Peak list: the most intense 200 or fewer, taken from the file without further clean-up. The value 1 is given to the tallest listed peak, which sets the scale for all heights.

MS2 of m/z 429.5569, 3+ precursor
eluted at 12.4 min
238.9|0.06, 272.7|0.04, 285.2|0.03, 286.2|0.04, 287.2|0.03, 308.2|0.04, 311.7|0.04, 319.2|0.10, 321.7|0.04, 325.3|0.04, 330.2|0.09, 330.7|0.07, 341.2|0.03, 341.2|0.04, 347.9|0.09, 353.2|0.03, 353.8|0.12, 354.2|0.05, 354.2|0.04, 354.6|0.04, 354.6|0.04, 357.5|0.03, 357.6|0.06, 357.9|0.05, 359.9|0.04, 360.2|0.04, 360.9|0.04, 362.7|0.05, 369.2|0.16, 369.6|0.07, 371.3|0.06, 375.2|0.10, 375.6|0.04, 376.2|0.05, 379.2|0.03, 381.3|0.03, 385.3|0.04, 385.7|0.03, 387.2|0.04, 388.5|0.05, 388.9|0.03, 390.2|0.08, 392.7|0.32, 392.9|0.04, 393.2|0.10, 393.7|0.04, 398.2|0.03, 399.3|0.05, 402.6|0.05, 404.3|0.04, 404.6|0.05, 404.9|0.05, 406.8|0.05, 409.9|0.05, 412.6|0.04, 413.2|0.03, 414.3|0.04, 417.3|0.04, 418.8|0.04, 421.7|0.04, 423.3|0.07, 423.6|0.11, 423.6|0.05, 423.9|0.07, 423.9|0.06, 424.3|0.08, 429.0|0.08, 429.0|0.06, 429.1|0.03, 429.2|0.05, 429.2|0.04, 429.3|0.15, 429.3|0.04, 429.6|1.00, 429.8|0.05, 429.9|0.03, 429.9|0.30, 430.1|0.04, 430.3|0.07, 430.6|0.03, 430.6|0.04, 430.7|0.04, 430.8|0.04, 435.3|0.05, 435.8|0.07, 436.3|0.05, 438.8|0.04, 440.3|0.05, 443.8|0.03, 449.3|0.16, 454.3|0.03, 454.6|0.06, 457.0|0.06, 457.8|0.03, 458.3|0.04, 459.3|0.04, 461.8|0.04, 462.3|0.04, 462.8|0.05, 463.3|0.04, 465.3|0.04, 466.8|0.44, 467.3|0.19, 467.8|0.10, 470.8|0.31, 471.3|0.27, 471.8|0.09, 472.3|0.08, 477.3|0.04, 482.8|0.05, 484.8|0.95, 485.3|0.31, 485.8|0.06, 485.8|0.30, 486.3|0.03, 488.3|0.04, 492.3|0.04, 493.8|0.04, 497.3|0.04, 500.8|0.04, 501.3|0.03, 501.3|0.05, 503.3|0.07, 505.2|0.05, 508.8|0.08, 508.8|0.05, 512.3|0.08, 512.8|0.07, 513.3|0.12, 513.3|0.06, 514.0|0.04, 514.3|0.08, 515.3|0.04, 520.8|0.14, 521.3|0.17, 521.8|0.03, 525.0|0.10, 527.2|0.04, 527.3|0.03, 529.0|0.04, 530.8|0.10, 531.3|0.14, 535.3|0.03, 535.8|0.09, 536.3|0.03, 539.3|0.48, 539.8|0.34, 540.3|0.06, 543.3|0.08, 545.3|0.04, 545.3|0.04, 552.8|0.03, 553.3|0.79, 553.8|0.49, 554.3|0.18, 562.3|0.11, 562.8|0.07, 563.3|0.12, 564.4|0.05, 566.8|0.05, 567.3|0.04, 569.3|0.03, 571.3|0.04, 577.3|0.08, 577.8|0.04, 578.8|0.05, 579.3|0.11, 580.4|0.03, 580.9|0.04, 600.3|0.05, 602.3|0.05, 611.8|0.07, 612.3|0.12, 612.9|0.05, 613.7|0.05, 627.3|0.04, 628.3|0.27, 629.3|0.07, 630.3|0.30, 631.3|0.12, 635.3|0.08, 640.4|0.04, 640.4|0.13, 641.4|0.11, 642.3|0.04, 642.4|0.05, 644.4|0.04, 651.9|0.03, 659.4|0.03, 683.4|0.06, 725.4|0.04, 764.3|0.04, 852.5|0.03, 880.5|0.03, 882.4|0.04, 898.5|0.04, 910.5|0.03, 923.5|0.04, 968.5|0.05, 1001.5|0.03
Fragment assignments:
b2 286.2
y2 319.2
y5 2+ 330.2
y3 390.2
b6 2+ 392.7
b3 399.3
precursor-H2O 3+ 423.6
b7 2+ 449.3
b8 2+ 484.8
y4 503.3
b4 513.3
b9 2+ 553.3
b5 628.3
b5 isotope 629.3
b8 968.5
y8 1001.5
What it could be:
  RELNDRLAHY [99%]
Calculated monoisotopic mass: 1285.6527 Da
Protein's organism: Homo sapiens
Measured neutral mass: 1285.649 Da
Order not shown by the fragments: R1-E2

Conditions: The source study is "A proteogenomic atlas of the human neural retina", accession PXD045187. The biological material was derived from Homo sapiens. Recorded for this sample: material: neural retina; clinical group: healthy (no visual impairment). enzyme=chymotrypsin. MS used: timsTOF Pro 2. Fragments were measured at unit resolution, so match them within 0.5 m/z.